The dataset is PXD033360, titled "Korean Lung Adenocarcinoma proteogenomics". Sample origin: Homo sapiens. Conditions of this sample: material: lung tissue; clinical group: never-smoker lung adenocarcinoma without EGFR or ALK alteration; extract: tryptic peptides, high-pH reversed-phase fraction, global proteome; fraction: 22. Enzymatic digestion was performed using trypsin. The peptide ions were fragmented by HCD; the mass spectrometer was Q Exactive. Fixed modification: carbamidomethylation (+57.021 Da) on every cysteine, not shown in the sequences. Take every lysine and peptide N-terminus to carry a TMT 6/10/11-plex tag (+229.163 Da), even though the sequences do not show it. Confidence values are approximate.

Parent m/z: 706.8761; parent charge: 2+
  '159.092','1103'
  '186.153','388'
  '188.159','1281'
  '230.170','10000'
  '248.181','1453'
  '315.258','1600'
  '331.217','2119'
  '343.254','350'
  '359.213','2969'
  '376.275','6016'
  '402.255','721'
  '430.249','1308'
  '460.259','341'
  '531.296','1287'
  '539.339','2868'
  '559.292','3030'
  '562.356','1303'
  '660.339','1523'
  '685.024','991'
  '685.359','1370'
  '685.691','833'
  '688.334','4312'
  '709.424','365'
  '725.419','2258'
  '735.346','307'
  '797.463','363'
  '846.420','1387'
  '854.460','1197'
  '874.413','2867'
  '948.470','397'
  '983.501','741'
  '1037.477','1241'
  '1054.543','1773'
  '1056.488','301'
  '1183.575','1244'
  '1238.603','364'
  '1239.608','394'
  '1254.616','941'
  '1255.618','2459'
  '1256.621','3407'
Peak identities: [(376.275, "y1 +K"), (539.339, "y2 +Y"), (725.419, "y3 +W"), (854.460, "y4 +E"), (983.501, "y5 +E"), (1054.543, "y6 +A"), (359.213, "b1 +E"), (430.249, "b2 +A"), (559.292, "b3 +E"), (688.334, "b4 +E"), (874.413, "b5 +W"), (1037.477, "b6 +Y"), (331.217, "a1"), (402.255, "a2"), (531.296, "a3"), (660.339, "a4"), (846.420, "a5"), (159.092, "imm W"), (230.170, "tag ion")]
Sequences that fit:
#1 EAEEWYK (99%)
Modifications: only the fixed ones
Chemical formula: C60[13C]8H99N11[15N]2O19
Calculated mass: 1411.7389 Da
Error: -0.9 ppm
Share of listed intensity explained: 70%
Precursor neutral mass: 1411.738 Da
Stretches of unproven order: none